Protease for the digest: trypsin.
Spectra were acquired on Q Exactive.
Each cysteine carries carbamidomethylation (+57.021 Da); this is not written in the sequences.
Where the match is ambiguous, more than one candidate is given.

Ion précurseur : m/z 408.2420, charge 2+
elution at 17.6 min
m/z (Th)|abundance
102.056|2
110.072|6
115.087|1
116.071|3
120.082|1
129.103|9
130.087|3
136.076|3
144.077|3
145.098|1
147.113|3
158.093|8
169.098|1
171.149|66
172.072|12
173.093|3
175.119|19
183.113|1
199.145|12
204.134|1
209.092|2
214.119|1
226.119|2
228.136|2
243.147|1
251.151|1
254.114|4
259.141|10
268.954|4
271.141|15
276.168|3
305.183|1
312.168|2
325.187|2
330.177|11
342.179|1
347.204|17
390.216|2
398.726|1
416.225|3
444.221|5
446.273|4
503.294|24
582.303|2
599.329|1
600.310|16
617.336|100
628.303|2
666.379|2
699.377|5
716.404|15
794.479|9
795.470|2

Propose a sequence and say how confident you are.
VVNGVATR
Posterior probability: 99%

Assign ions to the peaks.
144.077,int. NG-CO
145.098,int. AT-CO
158.093,y1-NH3
171.149,a2
172.072,int. NG
173.093,int. AT
175.119,y1
199.145,b2
214.119,int. VN
228.136,int. GVA
243.147,y5-H2O²⁺
259.141,y2-NH3
271.141,int. VNG
276.168,y2
330.177,y3-NH3
342.179,int. NGVA
347.204,y3
446.273,y4
503.294,y5
599.329,y6-H2O
600.310,y6-NH3
617.336,y6
699.377,y7-NH3
716.404,y7

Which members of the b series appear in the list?
b2.

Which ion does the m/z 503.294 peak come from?
That's y5 at m/z 503.294, in other words the last 5 residues (GVATR), charge 1+.

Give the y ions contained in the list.
y1, y2, y3, y4, y5, y6 and y7.